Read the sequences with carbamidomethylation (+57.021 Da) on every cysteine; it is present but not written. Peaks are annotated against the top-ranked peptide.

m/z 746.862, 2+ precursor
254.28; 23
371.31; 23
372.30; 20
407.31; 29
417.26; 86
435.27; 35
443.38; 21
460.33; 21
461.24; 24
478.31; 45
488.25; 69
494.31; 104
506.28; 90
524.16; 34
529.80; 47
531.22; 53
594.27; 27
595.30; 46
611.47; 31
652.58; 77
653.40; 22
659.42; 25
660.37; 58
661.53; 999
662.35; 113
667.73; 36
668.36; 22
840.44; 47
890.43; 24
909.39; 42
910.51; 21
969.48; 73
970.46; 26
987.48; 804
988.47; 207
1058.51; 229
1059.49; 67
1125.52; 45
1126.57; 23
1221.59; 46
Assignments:
371.31	y3
531.22	y4
660.37	y5
890.43	y7
987.48	y8
494.31	y8++
1058.51	y9
529.80	y9++
1221.59	y10
611.47	y10++
435.27	b4
506.28	b5
969.48	y8-H2O
254.28	b3-H2O
417.26	b4-H2O
488.25	b5-H2O
407.31	a4
478.31	a5
988.47	y8 M+1
1059.49	y9 M+1
Candidate: ASLYAPTEECPVR
P(correct): 0.99
Runners-up: none
Mods: only the fixed ones
Elemental formula: C64H101N17O22S
Monoisotopic mass: 1491.7028 Da
Explained intensity: 56%
Bond coverage: 7 of 12
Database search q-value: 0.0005
From protein: D-alanyl-D-alanine carboxypeptidease, putative (Bd1951, Q6MLQ6)
Organism: Bdellovibrio bacteriovorus
Order taken from the database: A1-L3, T7-E8, P11-R13

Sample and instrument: Experimental condition: organism: Bdellovibrio bacteriovorus; material: cells; extract: sucrose gradient top fraction (soluble cytosolic proteins); method: LTQ Orbitrap Velos, CID, 120 min stepped gradient. The peptides come from proteins digested with trypsin. Fragmentation | CID. Fragment m/z values are accurate only to about 0.5.